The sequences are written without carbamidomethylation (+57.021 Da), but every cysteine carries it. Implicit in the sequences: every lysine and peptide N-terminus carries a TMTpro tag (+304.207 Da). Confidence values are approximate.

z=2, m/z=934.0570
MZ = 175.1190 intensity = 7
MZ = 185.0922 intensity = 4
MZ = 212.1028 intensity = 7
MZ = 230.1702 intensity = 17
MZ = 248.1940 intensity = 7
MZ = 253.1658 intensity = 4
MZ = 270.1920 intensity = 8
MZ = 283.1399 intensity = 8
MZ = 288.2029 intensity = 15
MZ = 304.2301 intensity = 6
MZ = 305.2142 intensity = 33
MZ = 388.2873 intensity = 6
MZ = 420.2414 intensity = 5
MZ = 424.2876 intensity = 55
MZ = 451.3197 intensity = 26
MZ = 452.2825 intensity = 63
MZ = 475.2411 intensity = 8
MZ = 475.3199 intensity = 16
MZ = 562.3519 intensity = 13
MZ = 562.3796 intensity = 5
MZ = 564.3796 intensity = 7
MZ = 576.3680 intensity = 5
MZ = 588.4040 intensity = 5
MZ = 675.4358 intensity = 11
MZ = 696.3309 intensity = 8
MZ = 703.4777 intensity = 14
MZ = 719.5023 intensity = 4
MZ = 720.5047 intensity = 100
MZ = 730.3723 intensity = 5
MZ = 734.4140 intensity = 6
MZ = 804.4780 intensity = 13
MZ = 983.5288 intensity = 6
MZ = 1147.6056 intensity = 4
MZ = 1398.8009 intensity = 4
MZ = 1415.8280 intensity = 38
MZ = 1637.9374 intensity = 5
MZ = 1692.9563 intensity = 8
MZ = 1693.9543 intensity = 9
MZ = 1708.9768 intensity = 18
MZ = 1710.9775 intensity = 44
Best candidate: FPGQLNADLRK [highly likely]
PTMs: only the fixed ones; Chemical formula: C72[13C]14H141N19[15N]4O22; Precursor mass error: +1.2 ppm; Share of listed intensity explained: 57%
Interpreted peaks:
  270.1920 int(LR)
  283.1399 int(PGQ)
  305.2142 whole tag
  424.2876 a1
  451.3197 y1
  452.2825 b1
  703.4777 y3-NH3
  720.5047 y3
  734.4140 b4
  1147.6056 b8
  1415.8280 y10

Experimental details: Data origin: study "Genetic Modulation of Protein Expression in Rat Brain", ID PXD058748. Organism: Rattus norvegicus. Recorded for this sample: material: whole brain. Cleaved with trypsin. Instrument: Orbitrap Fusion (fragmentation by HCD).